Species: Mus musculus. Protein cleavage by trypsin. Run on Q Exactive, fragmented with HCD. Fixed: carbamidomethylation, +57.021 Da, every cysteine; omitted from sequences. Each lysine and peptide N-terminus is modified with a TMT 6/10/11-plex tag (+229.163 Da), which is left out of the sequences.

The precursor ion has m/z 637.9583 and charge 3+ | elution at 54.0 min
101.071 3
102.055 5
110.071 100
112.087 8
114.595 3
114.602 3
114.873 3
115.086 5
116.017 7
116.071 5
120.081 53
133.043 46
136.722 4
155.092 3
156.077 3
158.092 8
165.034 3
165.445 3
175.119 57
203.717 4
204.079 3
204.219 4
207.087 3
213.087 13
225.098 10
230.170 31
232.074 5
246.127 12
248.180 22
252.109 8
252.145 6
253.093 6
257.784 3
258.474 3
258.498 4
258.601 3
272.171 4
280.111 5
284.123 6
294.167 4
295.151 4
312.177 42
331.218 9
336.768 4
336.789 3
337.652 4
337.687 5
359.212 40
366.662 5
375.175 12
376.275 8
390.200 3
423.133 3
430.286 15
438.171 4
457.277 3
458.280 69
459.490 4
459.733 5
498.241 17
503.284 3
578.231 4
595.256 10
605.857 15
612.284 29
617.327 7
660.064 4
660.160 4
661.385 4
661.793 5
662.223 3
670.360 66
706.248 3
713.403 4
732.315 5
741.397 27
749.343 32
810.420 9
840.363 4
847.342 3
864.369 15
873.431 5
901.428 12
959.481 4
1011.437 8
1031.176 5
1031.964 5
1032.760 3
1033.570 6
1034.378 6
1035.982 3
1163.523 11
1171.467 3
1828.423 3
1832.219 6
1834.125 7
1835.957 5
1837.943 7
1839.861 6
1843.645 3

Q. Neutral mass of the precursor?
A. 1910.853 Da, the result of (m/z minus 1.00728) times 3.

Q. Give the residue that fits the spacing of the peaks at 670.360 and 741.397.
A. Difference 71.037, in line with alanine (A) (residue mass 71.037).

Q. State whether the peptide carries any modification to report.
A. Yes, the peptide carries deamidation on N8.

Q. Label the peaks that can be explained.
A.
175.119  y1
312.177  y2
498.241  y4
612.284  y5
749.343  y6
375.175  y6++
864.369  y7
1011.437  y8
1171.467  y9
359.212  b1
458.280  b2
670.360  b4
741.397  b5
901.428  b6
1163.523  b8
158.092  y1-NH3
294.167  y2-H2O
295.151  y2-NH3
595.256  y5-NH3
732.315  y6-NH3
366.662  y6-NH3++
847.342  y7-NH3
331.218  a1
430.286  a2
713.403  a5
873.431  a6
204.079  internal AC-CO
213.087  internal PD
225.098  internal N[+0.9840]H-CO
232.074  internal AC
252.109  internal HN
253.093  internal N[+0.9840]H
284.123  internal PDA
423.133  internal CFN[+0.9840]
438.171  internal HNGE
706.248  internal PDACFN[+0.9840]
102.055  immonium E
110.071  immonium H
112.087  immonium R-NH3
120.081  immonium F
133.043  immonium C(cam)
230.170  whole tag

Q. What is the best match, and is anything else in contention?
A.
1) EVPDACFN[+0.9840]HNGEHR: 0.99

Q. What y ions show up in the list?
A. y1, y2, y4, y5, y6, y7, y8 and y9.

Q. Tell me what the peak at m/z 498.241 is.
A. The ion y4 gives the peak at m/z 498.241; it corresponds to the last 4 residues (GEHR), charge 1+.